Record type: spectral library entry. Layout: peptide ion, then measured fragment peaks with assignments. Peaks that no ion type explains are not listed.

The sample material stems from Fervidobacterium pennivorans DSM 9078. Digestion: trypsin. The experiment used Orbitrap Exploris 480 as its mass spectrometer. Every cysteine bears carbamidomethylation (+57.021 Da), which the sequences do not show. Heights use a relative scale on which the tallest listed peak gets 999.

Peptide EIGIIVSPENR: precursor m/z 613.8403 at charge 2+
BEGIN PEAKS
175.119|302 [y1]
215.139|582 [a2]
225.123|222 [b2-18]
243.134|169 [b2]
244.092|108 [internal EN]
282.144|149 [b3-18]
289.162|119 [y2]
300.155|296 [b3]
385.244|118 [a4]
395.229|122 [b4-18]
413.238|118 [b4]
515.256|185 [y4]
602.288|493 [y5]
701.357|745 [y6]
814.440|999 [y7]
984.546|559 [y9]
END PEAKS
Probability correct: 0.99

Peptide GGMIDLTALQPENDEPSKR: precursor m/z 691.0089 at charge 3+
BEGIN PEAKS
173.092|68 [internal TA]
175.119|92 [y1]
201.123|68 [internal ID-28]
229.118|81 [internal ID]
242.150|114 [internal LQ]
245.077|89 [internal DE]
246.091|238 [b3]
286.175|69 [internal LTA]
359.121|162 [internal END]
401.204|87 [internal DLTA]
487.300|132 [y4]
536.256|273 [y9(2+)]
591.278|80 [y10-18(2+)]
591.777|150 [y10-17(2+)]
616.344|113 [y5]
845.412|78 [y7]
856.927|68 [y15(2+)]
1071.506|999 [y9]
1182.541|78 [y10-17]
1199.566|145 [y10]
END PEAKS
Probability correct: 0.99

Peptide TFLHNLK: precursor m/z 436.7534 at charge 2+
BEGIN PEAKS
120.081|520 [imm(F)]
129.102|487 [y1-18]
130.086|109 [y1-17]
147.113|170 [y1]
221.128|999 [a2]
249.123|191 [b2]
251.151|137 [internal LH]
252.109|125 [internal HN]
256.153|42 [y4(2+)]
260.196|43 [y2]
312.695|82 [y5(2+)]
357.213|42 [y3-17]
365.193|187 [internal LHN]
374.239|177 [y3]
386.230|85 [y6(2+)]
478.277|55 [internal LHNL]
511.298|243 [y4]
624.382|364 [y5]
771.452|66 [y6]
END PEAKS
Probability correct: 0.99

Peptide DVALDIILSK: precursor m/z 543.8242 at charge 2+
BEGIN PEAKS
129.102|188 [y1-18]
130.086|33 [y1-17]
147.113|62 [y1]
157.133|91 [internal AL-28]
173.129|55 [internal LS-28]
185.128|31 [internal AL]
187.107|999 [a2]
201.123|53 [internal LS]
215.102|396 [b2]
229.117|46 [internal LD]
234.144|110 [y2]
286.137|102 [b3]
300.154|104 [internal ALD]
342.201|105 [internal LDI]
347.229|127 [y3]
413.238|139 [internal ALDI]
455.288|34 [internal LDII]
460.312|58 [y4]
573.400|46 [y5]
688.423|157 [y6]
801.511|108 [y7]
872.545|211 [y8]
END PEAKS
Probability correct: 0.99